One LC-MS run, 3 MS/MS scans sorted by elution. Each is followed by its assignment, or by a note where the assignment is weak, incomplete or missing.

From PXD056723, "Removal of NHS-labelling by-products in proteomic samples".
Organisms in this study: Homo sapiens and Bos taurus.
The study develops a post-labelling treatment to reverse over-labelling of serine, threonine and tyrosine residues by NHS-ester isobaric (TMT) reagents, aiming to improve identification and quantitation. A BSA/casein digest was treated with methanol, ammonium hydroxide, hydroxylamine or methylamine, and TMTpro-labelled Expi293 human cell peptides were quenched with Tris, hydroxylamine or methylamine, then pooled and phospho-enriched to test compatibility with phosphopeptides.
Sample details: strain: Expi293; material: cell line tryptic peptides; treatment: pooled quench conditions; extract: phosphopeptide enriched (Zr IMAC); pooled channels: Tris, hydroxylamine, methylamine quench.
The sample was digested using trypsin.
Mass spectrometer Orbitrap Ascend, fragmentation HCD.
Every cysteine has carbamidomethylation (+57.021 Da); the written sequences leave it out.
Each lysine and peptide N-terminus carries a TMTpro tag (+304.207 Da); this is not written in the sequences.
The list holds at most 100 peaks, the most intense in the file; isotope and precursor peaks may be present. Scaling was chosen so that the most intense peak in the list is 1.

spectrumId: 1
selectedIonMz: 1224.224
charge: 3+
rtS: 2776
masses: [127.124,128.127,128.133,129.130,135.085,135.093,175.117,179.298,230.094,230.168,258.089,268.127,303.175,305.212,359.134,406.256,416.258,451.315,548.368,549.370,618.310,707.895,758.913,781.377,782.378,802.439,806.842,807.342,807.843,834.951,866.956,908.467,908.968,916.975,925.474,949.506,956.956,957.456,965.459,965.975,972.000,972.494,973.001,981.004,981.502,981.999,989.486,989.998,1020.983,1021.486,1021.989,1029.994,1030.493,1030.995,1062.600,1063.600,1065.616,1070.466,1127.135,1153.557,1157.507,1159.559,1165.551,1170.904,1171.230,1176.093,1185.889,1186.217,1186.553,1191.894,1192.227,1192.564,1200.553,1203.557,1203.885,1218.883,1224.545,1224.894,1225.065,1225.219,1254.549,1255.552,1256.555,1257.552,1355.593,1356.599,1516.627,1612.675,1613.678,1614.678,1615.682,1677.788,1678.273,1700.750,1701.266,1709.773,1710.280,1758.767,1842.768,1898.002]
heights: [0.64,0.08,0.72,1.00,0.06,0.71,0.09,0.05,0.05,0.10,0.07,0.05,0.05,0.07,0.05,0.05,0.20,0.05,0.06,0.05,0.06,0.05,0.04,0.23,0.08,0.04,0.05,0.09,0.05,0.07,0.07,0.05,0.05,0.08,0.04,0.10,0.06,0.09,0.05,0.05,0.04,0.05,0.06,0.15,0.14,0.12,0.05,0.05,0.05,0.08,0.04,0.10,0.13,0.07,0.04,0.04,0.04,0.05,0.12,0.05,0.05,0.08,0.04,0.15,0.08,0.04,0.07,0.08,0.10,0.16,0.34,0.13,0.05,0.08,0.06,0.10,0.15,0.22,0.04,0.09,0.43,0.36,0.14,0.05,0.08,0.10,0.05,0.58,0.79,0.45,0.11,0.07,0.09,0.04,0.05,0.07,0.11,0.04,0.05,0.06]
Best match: M[Oxidation]KSSS[Phospho]SVTTSETQPCTPSSSDYSDLQR
Confidence: 25%
Could also be: M[Oxidation]KSSSS[Phospho]VTTSETQPCTPSSSDYSDLQR (25%); M[Oxidation]KSS[Phospho]SSVTTSETQPCTPSSSDYSDLQR (20%); M[Oxidation]KS[Phospho]SSSVTTSETQPCTPSSSDYSDLQR (10%)
The fragments leave the site open.
Precursor neutral mass: 3669.650 Da
Peak assignments, taking the likeliest candidate: reporter 127.124, reporter 128.127, reporter 128.133, reporter 129.130, y(1) 175.117, y(2) 303.175, cleaved tag 305.212, internal-PCT 359.134, y(3) 416.258, y(5) 618.310, b(8)-H3PO4²⁺ 707.895, y(6) 781.377, y(6)+i 782.378, y(14)²⁺ 806.842, y(14)²⁺+i 807.342, y(14)²⁺+2i 807.843, b(12)-H3PO4²⁺ 916.975, b(12)-H2O²⁺ 956.956, b(12)-NH3²⁺ 957.456, b(13)-H3PO4²⁺ 981.004, b(13)-H3PO4²⁺+i 981.502, b(13)-H3PO4²⁺+2i 981.999, b(13)-H2O²⁺ 1020.983, b(13)-NH3²⁺ 1021.486, b(13)-NH3²⁺+i 1021.989, b(13)²⁺ 1029.994, b(13)²⁺+i 1030.493, b(13)²⁺+2i 1030.995, y(9) 1070.466, y(10) 1157.507, b(16)-NH3²⁺ 1200.553, y(11) 1254.549, y(11)+i 1255.552, y(11)+2i 1256.555, y(11)+3i 1257.552, y(12) 1355.593, y(12)+i 1356.599, y(14) 1612.675, y(14)+i 1613.678, y(14)+2i 1614.678, y(14)+3i 1615.682

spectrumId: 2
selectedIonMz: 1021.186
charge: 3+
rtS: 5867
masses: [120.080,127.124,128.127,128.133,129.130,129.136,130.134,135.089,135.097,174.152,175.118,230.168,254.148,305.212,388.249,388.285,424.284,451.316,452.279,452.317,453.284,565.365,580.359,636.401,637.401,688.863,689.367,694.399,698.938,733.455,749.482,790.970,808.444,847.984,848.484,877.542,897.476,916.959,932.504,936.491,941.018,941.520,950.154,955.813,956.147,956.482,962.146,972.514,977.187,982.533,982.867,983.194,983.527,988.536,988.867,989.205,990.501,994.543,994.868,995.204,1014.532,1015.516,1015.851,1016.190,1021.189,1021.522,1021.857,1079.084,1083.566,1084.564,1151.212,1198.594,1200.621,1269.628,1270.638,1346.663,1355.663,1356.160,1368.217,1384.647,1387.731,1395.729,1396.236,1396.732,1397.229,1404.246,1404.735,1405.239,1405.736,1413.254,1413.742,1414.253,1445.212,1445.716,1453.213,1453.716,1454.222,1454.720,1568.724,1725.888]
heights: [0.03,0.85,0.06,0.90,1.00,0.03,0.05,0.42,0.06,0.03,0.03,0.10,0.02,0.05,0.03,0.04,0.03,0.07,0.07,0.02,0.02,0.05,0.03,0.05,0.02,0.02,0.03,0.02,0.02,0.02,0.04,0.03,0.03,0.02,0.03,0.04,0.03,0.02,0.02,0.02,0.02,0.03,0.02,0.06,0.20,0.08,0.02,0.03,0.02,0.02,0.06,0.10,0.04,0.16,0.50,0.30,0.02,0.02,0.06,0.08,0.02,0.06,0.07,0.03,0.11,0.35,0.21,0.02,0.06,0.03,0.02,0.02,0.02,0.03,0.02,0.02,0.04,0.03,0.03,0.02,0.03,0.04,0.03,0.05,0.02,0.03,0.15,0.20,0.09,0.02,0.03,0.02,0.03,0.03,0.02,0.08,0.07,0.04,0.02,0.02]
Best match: FLALQSKNS[Phospho]DADFQNNEK
Confidence: 90%
Could also be: FLALQS[Phospho]KNSDADFQNNEK (5%)
The fragments leave the site open.
Mods: phosphorylation on S9
Precursor neutral mass: 3060.536 Da
Order not fixed by the main ion series: S6-K7, N8-S9
Peak assignments, taking the likeliest candidate: immonium F 120.080, reporter 127.124, reporter 128.127, reporter 128.133, reporter 129.130, reporter 129.136, reporter 130.134, cleaved tag 305.212, a(1) 424.284, y(1) 451.316, b(1) 452.279, y(1)+i 452.317, b(1)+i 453.284, b(2) 565.365, y(2) 580.359, b(3) 636.401, b(3)+i 637.401, y(3) 694.399, b(7)²⁺ 698.938, b(4) 749.482, y(4) 808.444, b(10)-H3PO4²⁺ 847.984, b(10)-H3PO4²⁺+i 848.484, b(5) 877.542, y(5) 936.491, b(12)-H3PO4²⁺ 941.018, b(12)-H3PO4²⁺+i 941.520, parent-H3PO4³⁺ 988.536, parent-H3PO4³⁺+i 988.867, parent-H3PO4³⁺+2i 989.205, parent-NH3³⁺ 1015.516, parent-NH3³⁺+i 1015.851, parent-NH3³⁺+2i 1016.190, parent³⁺ 1021.189, parent³⁺+i 1021.522, parent³⁺+2i 1021.857, y(6) 1083.566, y(6)+i 1084.564, y(7) 1198.594, y(8) 1269.628, y(8)+i 1270.638, y(9) 1384.647

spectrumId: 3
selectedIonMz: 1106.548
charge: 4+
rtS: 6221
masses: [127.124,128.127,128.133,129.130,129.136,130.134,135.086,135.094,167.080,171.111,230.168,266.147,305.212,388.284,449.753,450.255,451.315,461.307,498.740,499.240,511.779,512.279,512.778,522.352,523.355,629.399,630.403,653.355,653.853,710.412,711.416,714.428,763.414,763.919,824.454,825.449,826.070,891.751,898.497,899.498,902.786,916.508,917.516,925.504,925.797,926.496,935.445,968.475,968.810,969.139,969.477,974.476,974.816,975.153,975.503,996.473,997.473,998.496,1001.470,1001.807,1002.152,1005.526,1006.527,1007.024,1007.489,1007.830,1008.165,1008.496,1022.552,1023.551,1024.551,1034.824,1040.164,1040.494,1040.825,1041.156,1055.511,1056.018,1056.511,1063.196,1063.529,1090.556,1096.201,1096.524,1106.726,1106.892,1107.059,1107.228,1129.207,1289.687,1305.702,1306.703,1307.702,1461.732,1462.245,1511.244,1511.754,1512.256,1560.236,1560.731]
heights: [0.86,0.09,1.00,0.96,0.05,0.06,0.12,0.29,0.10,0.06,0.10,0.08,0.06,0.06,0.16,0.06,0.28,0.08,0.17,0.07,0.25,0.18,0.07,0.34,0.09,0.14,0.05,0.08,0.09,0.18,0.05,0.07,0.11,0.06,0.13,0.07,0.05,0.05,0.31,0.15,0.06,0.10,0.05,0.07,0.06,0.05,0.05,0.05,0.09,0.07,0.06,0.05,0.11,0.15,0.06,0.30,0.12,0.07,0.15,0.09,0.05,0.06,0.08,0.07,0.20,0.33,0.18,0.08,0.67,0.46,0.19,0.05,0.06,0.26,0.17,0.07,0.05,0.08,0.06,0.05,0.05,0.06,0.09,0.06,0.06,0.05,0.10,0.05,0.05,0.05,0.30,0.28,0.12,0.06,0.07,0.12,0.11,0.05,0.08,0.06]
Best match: RVS[Phospho]GPDPKPGSNCS[Phospho]PAQSVLSEVPSVPTNGMAK
Confidence: 65%
Could also be: RVS[Phospho]GPDPKPGS[Phospho]NCSPAQSVLSEVPSVPTNGMAK (30%)
The fragments leave the site open.
Precursor neutral mass: 4422.163 Da
Peak assignments, taking the likeliest candidate: reporter 127.124, reporter 128.127, reporter 128.133, reporter 129.130, reporter 129.136, reporter 130.134, cleaved tag 305.212, b(6)-H3PO4²⁺ 449.753, b(6)-H3PO4²⁺+i 450.255, y(1) 451.315, b(1) 461.307, b(6)²⁺ 498.740, b(6)²⁺+i 499.240, y(7)²⁺ 511.779, y(7)²⁺+i 512.279, y(7)²⁺+2i 512.778, y(2) 522.352, y(2)+i 523.355, b(3)-H3PO4 629.399, b(3)-H3PO4+i 630.403, y(10)²⁺ 653.355, y(10)²⁺+i 653.853, y(4) 710.412, y(4)+i 711.416, b(8)-H3PO4²⁺ 714.428, b(8)²⁺ 763.414, b(8)²⁺+i 763.919, y(5) 824.454, b(6)-H3PO4 898.497, b(6)-H3PO4+i 899.498, y(6) 925.504, a(6) 968.475, b(6) 996.473, b(6)+i 997.473, y(7)-NH3 1005.526, y(7) 1022.552, y(7)+i 1023.551, y(7)+2i 1024.551, b(23)³⁺ 1040.164, b(14)-H3PO4²⁺ 1055.511, b(14)-H3PO4²⁺+i 1056.018, b(14)-H3PO4²⁺+2i 1056.511, y(10) 1305.702, y(10)+i 1306.703, y(10)+2i 1307.702